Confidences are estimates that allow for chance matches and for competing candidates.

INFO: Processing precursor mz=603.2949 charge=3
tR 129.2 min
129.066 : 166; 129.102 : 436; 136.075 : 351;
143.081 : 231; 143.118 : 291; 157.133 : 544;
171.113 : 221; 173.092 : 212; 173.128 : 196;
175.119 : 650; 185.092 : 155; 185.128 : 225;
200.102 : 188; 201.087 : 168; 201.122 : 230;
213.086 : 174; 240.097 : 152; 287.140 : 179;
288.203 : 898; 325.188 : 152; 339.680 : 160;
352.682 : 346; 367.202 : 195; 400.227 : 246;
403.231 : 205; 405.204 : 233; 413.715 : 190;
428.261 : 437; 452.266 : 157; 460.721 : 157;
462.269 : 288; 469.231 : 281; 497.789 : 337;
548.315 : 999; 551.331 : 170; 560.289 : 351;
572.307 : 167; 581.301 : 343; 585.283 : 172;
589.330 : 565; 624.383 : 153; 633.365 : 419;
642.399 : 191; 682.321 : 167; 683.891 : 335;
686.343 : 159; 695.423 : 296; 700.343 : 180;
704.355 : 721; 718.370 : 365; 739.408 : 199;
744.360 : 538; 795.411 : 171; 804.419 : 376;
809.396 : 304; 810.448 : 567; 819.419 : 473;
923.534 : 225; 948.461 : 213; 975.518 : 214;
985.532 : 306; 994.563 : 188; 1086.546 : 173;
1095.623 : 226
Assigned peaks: 175.12 is y1; 240.10 is b2-H2O; 288.20 is y2; 403.23 is y3; 572.31 is y5-NH3; 589.33 is y5; 718.37 is y6; 819.42 is y7; 948.46 is y8
Interpretation: EQIM(ox)TVAAETESVDIR, 0.90
Theoretical neutral mass: 1806.8669 Da; Mass error: -2.3 ppm; Share of listed intensity explained: 19%; Backbone bonds with an ion: 7 of 15

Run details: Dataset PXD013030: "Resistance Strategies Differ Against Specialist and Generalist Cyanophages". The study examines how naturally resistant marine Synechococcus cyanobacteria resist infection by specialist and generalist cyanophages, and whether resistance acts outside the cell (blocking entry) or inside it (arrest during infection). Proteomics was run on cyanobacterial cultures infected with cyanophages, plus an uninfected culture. Proteolysis was carried out with trypsin. Spectra were acquired by HCD fragmentation; the instrument was Q Exactive.